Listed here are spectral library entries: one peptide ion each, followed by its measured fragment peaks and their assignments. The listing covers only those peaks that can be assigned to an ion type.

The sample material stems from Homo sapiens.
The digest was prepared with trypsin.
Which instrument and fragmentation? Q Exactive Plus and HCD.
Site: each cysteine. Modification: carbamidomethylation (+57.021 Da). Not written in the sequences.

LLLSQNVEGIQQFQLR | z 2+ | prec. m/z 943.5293
mz[101.0713] = 22 (immonium Q); mz[120.0809] = 46 (immonium F); mz[173.1284] = 8 (int. LS-CO);
mz[175.1190] = 35 (y1); mz[183.1125] = 5 (int. LS-H2O); mz[199.1803] = 40 (a2);
mz[201.1231] = 17 (int. LS); mz[214.1550] = 5 (int. IQ-CO); mz[216.0978] = 18 (int. SQ);
mz[227.1750] = 83 (b2); mz[242.1475] = 6 (int. IQ); mz[288.2021] = 15 (y2);
mz[299.1702] = 12 (int. GIQ); mz[311.1704] = 6 (int. LSQ-H2O); mz[329.1807] = 7 (int. LSQ);
mz[330.1403] = 14 (int. SQN); mz[340.2581] = 17 (b3); mz[416.2610] = 7 (y3);
mz[443.2249] = 5 (int. LSQN); mz[555.3522] = 5 (b5); mz[563.3280] = 19 (y4);
mz[691.3843] = 17 (y5); mz[802.4193] = 14 (y6-NH3); mz[819.4483] = 49 (y6);
mz[932.5284] = 8 (y7); mz[989.5499] = 74 (y8); mz[1118.5938] = 100 (y9);
mz[1217.6538] = 34 (y10); mz[1314.6573] = 6 (y11-NH3); mz[1331.7086] = 39 (y11);
mz[1546.7880] = 25 (y13); mz[1659.8689] = 5 (y14)
Posterior probability: 99%

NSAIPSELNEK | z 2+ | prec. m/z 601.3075
mz[102.0554] = 11 (immonium E); mz[129.1024] = 51 (y1-H2O); mz[130.0862] = 15 (y1-NH3);
mz[147.1125] = 22 (y1); mz[174.0872] = 7 (a2); mz[185.0561] = 6 (b2-NH3);
mz[185.0920] = 7 (int. PS); mz[202.0819] = 74 (b2); mz[215.1397] = 12 (int. EL-CO);
mz[228.1342] = 9 (int. LN); mz[243.1339] = 8 (int. EL); mz[245.1244] = 10 (a3);
mz[255.1085] = 16 (b3-H2O); mz[256.0921] = 4 (b3-NH3); mz[258.1445] = 6 (y2-H2O);
mz[273.1190] = 78 (b3); mz[314.1342] = 7 (int. PSE); mz[386.2028] = 6 (b4);
mz[390.1990] = 12 (y3); mz[408.7090] = 12 (y7++); mz[503.2818] = 10 (y4);
mz[719.3535] = 6 (y6); mz[798.3954] = 7 (y7-H2O); mz[799.3843] = 7 (y7-NH3);
mz[816.4087] = 100 (y7)
Posterior probability: 99%

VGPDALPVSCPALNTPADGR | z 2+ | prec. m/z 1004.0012
mz[129.1019] = 5 (a2); mz[175.1186] = 5 (y1); mz[232.1406] = 10 (y2);
mz[270.1069] = 5 (int. GPD); mz[284.1235] = 14 (int. PDA); mz[341.1436] = 4 (int. GPDA);
mz[369.1750] = 3 (b4); mz[397.2099] = 3 (int. PDAL); mz[426.2331] = 14 (int. LNTP);
mz[440.2123] = 6 (b5); mz[515.2553] = 10 (y5); mz[525.3031] = 16 (a6);
mz[535.2880] = 3 (b6-H2O); mz[553.2977] = 15 (b6); mz[616.3069] = 5 (y6);
mz[727.8567] = 6 (y14++); mz[730.3411] = 4 (y7); mz[1011.5164] = 18 (y10);
mz[1258.5784] = 11 (y12); mz[1454.7039] = 100 (y14); mz[1567.7800] = 5 (y15)
Posterior probability: 99%